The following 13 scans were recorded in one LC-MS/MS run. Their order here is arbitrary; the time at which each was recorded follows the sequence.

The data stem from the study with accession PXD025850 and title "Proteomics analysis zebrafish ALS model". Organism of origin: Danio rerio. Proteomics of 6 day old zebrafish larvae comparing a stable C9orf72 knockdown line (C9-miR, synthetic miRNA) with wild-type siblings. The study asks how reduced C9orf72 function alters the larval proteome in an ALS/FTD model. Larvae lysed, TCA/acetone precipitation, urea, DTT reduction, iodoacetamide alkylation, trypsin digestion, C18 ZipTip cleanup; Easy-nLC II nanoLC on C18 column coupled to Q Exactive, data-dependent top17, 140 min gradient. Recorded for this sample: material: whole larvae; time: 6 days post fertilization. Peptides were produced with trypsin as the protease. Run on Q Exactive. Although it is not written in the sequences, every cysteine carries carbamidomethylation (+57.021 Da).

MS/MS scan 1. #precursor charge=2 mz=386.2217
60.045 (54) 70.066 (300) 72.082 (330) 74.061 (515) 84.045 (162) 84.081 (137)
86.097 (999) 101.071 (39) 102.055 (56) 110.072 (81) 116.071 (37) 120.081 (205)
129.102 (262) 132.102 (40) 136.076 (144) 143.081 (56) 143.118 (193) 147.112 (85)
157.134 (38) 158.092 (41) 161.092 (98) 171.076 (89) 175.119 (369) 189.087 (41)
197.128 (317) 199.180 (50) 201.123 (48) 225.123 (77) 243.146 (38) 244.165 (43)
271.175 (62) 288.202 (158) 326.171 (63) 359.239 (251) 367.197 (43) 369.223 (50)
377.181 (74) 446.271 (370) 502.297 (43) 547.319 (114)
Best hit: (-17.03)-QLTSAIR [99%]
Assigned peaks: 60.045 -> immonium S; 74.061 -> immonium T; 84.045 -> a1; 86.097 -> immonium L/I; 101.071 -> immonium Q; 158.092 -> y1-NH3; 161.092 -> int TS-CO; 171.076 -> int TS-H2O; 175.119 -> y1; 189.087 -> int TS; 197.128 -> a2; 225.123 -> b2; 271.175 -> y2-NH3; 288.202 -> y2; 326.171 -> b3; 359.239 -> y3; 446.271 -> y4; 547.319 -> y5
Eluted at 64.4 min

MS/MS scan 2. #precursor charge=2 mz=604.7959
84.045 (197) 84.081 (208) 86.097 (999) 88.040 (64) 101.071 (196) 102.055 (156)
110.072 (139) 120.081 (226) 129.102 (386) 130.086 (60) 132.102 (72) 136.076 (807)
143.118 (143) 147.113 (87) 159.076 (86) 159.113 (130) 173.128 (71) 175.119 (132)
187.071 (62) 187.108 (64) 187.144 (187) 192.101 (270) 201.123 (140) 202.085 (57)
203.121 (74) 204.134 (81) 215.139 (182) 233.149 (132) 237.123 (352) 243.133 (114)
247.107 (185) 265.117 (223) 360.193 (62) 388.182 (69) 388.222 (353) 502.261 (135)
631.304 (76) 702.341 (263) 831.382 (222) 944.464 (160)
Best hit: YTIEAENPSGK [99%]
Assigned peaks: 84.045 -> immonium E-H2O; 84.081 -> immonium K-NH3; 86.097 -> immonium L/I; 102.055 -> immonium E; 129.102 -> y1-H2O; 130.086 -> y1-NH3; 136.076 -> immonium Y; 147.113 -> y1; 187.108 -> y2-NH3; 187.144 -> int TI-CO; 204.134 -> y2; 215.139 -> int TI; 237.123 -> a2; 243.133 -> int IE; 247.107 -> b2-H2O; 265.117 -> b2; 360.193 -> b3-H2O; 388.222 -> y4; 502.261 -> y5; 631.304 -> y6; 702.341 -> y7; 831.382 -> y8; 944.464 -> y9
Eluted at 50.2 min

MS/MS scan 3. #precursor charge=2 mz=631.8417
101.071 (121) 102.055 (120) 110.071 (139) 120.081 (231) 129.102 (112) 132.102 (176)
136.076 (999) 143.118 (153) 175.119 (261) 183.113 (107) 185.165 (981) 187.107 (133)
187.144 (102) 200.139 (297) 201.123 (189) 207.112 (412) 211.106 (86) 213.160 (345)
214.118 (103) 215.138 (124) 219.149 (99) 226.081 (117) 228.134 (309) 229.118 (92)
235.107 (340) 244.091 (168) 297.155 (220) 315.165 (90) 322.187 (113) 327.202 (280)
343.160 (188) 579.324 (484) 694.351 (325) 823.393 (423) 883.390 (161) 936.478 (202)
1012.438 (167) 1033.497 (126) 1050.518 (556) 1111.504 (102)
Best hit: VINLEDGALYR [99%]
Assigned peaks: 102.055 -> immonium E; 136.076 -> immonium Y; 175.119 -> y1; 185.165 -> a2; 200.139 -> int IN-CO; 213.160 -> b2; 228.134 -> int IN; 244.091 -> int DGA; 327.202 -> b3; 579.324 -> y5; 694.351 -> y6; 823.393 -> y7; 936.478 -> y8; 1033.497 -> y9-NH3; 1050.518 -> y9
Eluted at 79.9 min

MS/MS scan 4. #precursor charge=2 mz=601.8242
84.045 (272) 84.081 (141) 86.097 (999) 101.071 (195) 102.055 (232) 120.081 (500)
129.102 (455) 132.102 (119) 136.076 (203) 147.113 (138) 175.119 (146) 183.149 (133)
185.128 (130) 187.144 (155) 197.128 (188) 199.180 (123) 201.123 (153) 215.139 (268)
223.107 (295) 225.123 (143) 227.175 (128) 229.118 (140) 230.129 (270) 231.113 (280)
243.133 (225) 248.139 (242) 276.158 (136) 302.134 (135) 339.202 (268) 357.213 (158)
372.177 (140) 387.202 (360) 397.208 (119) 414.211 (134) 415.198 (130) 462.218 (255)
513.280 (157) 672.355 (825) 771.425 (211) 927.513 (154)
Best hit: QFGVVPIGEEK [99%]
Assigned peaks: 84.045 -> immonium E-H2O; 84.081 -> immonium K-NH3; 86.097 -> immonium L/I; 101.071 -> a1; 102.055 -> immonium E; 120.081 -> immonium F; 129.102 -> y1-H2O; 147.113 -> y1; 197.128 -> int VP; 248.139 -> a2; 276.158 -> y2; 397.208 -> int PIGE; 414.211 -> b4-H2O; 415.198 -> b4-NH3; 462.218 -> y4; 513.280 -> b5-H2O; 672.355 -> y6; 771.425 -> y7; 927.513 -> y9
Eluted at 73.5 min

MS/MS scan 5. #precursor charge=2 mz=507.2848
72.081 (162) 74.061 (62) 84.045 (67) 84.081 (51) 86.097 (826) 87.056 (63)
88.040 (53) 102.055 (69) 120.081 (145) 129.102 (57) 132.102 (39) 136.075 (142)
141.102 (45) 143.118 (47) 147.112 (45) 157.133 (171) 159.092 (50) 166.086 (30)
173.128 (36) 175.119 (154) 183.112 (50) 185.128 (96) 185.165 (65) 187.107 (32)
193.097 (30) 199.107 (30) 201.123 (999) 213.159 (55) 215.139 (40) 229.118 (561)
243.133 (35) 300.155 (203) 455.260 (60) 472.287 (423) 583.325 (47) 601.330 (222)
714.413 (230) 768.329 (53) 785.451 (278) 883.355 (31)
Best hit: DLAIEPTVR [99%]
Assigned peaks: 72.081 -> immonium V; 74.061 -> immonium T; 84.045 -> immonium E-H2O; 86.097 -> immonium L/I; 88.040 -> a1; 102.055 -> immonium E; 157.133 -> int LA-CO; 175.119 -> y1; 185.128 -> int LA; 199.107 -> int PT; 201.123 -> a2; 215.139 -> int IE-CO; 229.118 -> b2; 243.133 -> int IE; 300.155 -> b3; 455.260 -> y4-NH3; 472.287 -> y4; 583.325 -> y5-H2O; 601.330 -> y5; 714.413 -> y6; 785.451 -> y7
Eluted at 65.7 min

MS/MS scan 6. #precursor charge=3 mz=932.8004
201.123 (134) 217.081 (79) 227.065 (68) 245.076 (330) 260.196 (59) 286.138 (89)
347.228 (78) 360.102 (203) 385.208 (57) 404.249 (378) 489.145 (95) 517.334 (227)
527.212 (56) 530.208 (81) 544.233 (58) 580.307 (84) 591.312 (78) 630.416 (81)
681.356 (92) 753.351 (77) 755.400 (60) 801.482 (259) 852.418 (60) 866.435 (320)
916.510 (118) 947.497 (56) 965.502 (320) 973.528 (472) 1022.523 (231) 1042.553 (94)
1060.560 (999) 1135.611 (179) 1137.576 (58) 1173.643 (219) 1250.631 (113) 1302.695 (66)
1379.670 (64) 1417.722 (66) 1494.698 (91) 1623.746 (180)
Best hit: ISLEHTGQVGLDEDEISGDGNLLGSIK [99%]
Assigned peaks: 201.123 -> b2; 217.081 -> int DE-CO; 227.065 -> int DE-H2O; 245.076 -> int DE; 260.196 -> y2; 286.138 -> int GLD; 347.228 -> y3; 360.102 -> int DED; 385.208 -> int VGLD; 404.249 -> y4; 489.145 -> int DEDE; 517.334 -> y5; 580.307 -> b5; 630.416 -> y6; 681.356 -> b6; 801.482 -> y8; 866.435 -> b8; 916.510 -> y9; 947.497 -> b9-H2O; 965.502 -> b9; 973.528 -> y10; 1022.523 -> b10; 1042.553 -> y11-H2O; 1060.560 -> y11; 1135.611 -> b11; 1173.643 -> y12; 1250.631 -> b12; 1302.695 -> y13; 1379.670 -> b13; 1417.722 -> y14; 1494.698 -> b14; 1623.746 -> b15
Eluted at 98.7 min

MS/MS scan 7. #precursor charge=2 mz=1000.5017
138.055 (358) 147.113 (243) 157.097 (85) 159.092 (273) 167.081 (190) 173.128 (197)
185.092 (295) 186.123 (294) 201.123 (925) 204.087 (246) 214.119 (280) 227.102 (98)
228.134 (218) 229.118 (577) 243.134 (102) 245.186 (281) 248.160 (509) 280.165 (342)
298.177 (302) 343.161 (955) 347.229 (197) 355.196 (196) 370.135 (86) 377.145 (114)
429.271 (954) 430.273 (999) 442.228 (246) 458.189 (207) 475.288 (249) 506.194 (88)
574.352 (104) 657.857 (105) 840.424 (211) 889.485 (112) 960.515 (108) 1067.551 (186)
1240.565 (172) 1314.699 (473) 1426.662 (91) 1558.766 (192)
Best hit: DLNVEDPEKAEWVQVTK [99%]
Assigned peaks: 147.113 -> y1; 159.092 -> immonium W; 186.123 -> int NV-CO; 201.123 -> a2; 214.119 -> int NV; 227.102 -> int PE; 228.134 -> int LN; 229.118 -> b2; 248.160 -> y2; 343.161 -> b3; 347.229 -> y3; 355.196 -> int PEK; 442.228 -> b4; 458.189 -> int NVED; 475.288 -> y4; 574.352 -> y5; 657.857 -> y11++; 889.485 -> y7; 960.515 -> y8; 1240.565 -> b11; 1314.699 -> y11; 1426.662 -> b12; 1558.766 -> y13
Eluted at 82.3 min

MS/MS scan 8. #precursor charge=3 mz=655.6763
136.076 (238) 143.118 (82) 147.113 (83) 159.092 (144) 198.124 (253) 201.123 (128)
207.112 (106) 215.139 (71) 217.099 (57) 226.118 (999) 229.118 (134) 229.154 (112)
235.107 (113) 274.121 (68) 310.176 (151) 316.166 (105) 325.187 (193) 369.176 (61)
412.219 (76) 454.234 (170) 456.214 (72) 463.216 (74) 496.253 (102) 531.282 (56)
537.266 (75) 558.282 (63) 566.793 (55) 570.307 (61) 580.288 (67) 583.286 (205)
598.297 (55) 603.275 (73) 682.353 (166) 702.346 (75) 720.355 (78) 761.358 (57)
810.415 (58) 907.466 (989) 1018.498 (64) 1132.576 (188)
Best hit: FSVEVTGIPQPQVSWYK [99%]
Assigned peaks: 136.076 -> immonium Y; 147.113 -> y1; 159.092 -> immonium W; 198.124 -> int PQ-CO; 201.123 -> int VT; 207.112 -> a2; 217.099 -> b2-H2O; 226.118 -> int PQ; 229.118 -> int VE; 235.107 -> b2; 310.176 -> y2; 316.166 -> b3-H2O; 325.187 -> int PQV; 412.219 -> int PQVS; 454.234 -> y7++; 463.216 -> b4; 496.253 -> y3; 558.282 -> y9-NH3++; 566.793 -> y9++; 583.286 -> y4; 598.297 -> int PQVSW; 682.353 -> y5; 702.346 -> b7-H2O; 720.355 -> b7; 761.358 -> int PQVSWY; 810.415 -> y6; 907.466 -> y7; 1018.498 -> y8-NH3; 1132.576 -> y9
Eluted at 102.3 min

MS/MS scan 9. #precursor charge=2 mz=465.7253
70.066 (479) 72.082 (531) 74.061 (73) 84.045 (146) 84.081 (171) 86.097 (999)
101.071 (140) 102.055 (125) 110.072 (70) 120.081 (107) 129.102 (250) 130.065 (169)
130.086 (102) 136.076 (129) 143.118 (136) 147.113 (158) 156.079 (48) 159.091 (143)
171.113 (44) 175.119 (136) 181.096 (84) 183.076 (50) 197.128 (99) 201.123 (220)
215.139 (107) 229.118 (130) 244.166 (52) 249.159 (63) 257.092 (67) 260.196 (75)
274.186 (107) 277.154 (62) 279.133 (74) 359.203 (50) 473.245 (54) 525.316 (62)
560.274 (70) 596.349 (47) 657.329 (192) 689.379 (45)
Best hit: WSPSNPSR [99%]
Assigned peaks: 70.066 -> immonium P; 159.091 -> immonium W; 175.119 -> y1; 359.203 -> y3; 473.245 -> y4; 560.274 -> y5; 657.329 -> y6
Eluted at 43.4 min

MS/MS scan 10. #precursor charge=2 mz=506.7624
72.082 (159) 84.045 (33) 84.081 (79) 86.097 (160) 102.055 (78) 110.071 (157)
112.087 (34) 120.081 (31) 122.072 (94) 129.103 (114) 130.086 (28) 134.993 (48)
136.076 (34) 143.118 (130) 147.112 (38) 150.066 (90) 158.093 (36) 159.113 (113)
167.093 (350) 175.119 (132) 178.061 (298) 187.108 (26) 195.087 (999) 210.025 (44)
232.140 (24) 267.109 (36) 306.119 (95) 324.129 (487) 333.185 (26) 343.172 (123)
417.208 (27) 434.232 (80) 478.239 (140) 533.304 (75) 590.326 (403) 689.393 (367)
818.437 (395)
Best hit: GHEVGVTTGR [99%]
Assigned peaks: 72.082 -> immonium V; 84.045 -> immonium E-H2O; 102.055 -> immonium E; 110.071 -> immonium H; 112.087 -> immonium R-NH3; 158.093 -> y1-NH3; 167.093 -> a2; 175.119 -> y1; 195.087 -> b2; 232.140 -> y2; 267.109 -> int HE; 306.119 -> b3-H2O; 324.129 -> b3; 333.185 -> y3; 417.208 -> y4-NH3; 434.232 -> y4; 533.304 -> y5; 590.326 -> y6; 689.393 -> y7; 818.437 -> y8
Eluted at 27.5 min

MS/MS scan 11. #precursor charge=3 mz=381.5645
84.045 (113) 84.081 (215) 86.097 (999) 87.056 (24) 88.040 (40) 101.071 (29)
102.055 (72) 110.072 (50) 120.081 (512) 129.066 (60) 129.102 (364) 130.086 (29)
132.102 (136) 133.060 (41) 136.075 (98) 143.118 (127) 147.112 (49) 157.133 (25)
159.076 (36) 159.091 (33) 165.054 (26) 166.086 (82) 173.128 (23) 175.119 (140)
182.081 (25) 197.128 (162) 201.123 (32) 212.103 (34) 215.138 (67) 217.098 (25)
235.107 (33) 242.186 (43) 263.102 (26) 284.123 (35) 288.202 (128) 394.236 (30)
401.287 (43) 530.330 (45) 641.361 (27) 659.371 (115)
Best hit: EILKEELIR [99%]
Assigned peaks: 84.045 -> immonium E-H2O; 84.081 -> immonium K-NH3; 86.097 -> immonium L/I; 102.055 -> a1; 175.119 -> y1; 215.138 -> a2; 288.202 -> y2; 394.236 -> y6++; 401.287 -> y3; 530.330 -> y4; 641.361 -> y5-H2O; 659.371 -> y5
Eluted at 67.9 min

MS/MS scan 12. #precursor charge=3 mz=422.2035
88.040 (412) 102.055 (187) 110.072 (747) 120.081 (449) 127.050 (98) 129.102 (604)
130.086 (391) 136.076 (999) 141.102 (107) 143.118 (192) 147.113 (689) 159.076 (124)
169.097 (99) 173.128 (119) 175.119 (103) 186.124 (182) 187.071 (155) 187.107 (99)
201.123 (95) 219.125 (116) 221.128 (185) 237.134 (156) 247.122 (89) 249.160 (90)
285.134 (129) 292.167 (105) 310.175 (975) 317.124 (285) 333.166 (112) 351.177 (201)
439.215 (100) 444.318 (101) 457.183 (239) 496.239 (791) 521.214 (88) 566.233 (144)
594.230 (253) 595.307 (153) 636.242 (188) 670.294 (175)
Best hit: NVHFGDVGEYK [99%]
Assigned peaks: 88.040 -> immonium D; 102.055 -> immonium E; 110.072 -> immonium H; 120.081 -> immonium F; 129.102 -> y1-H2O; 130.086 -> y1-NH3; 136.076 -> immonium Y; 147.113 -> y1; 159.076 -> int GE-CO; 186.124 -> a2; 187.071 -> int GE; 237.134 -> int VH; 285.134 -> int HF; 292.167 -> y2-H2O; 310.175 -> y2; 333.166 -> b3-H2O; 351.177 -> b3; 439.215 -> y3; 457.183 -> int HFGD; 496.239 -> y4; 595.307 -> y5; 670.294 -> b6
Eluted at 61.9 min

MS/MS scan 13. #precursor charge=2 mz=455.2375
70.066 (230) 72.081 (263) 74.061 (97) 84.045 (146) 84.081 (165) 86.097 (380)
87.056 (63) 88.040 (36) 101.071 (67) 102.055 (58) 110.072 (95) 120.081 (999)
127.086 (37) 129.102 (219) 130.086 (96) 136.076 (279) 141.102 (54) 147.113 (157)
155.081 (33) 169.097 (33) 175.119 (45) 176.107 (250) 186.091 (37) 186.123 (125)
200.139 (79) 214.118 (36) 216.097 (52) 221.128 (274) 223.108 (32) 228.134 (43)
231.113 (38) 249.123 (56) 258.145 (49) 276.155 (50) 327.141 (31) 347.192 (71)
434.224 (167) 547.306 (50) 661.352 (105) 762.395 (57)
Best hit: FTNISAEK [99%]
Assigned peaks: 74.061 -> immonium T; 84.045 -> immonium E-H2O; 84.081 -> immonium K-NH3; 86.097 -> immonium L/I; 87.056 -> immonium N; 102.055 -> immonium E; 120.081 -> immonium F; 129.102 -> y1-H2O; 130.086 -> y1-NH3; 147.113 -> y1; 200.139 -> int NI-CO; 216.097 -> int TN; 221.128 -> a2; 228.134 -> int NI; 231.113 -> b2-H2O; 249.123 -> b2; 258.145 -> y2-H2O; 276.155 -> y2; 347.192 -> y3; 434.224 -> y4; 547.306 -> y5; 661.352 -> y6; 762.395 -> y7
Eluted at 43.8 min